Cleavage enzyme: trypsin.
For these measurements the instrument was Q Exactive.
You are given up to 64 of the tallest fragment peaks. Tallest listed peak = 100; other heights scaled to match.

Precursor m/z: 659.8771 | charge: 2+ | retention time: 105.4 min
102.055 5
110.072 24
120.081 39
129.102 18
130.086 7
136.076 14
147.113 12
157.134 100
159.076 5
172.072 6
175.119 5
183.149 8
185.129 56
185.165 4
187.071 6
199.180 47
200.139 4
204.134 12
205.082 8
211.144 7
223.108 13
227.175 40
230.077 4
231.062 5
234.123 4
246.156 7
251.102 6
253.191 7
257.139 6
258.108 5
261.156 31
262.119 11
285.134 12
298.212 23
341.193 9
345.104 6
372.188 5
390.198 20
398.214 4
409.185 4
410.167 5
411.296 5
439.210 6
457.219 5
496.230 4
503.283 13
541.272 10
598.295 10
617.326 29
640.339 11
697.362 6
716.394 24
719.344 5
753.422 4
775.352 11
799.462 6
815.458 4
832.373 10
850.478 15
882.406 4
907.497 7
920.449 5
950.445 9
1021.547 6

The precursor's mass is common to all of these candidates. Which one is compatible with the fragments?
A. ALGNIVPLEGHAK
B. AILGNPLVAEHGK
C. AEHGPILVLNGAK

AILGNPLVAEHGK, choice B.

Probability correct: 0.99
Annotated peaks: 102.055 -> Imm-E, 110.072 -> Imm-H, 129.102 -> y1-H2O, 130.086 -> y1-NH3, 147.113 -> y1, 157.134 -> a2, 185.129 -> b2, 204.134 -> y2, 298.212 -> b3, 341.193 -> y3, 541.272 -> y5, 640.339 -> y6, 753.422 -> y7, 850.478 -> y8, 1021.547 -> y10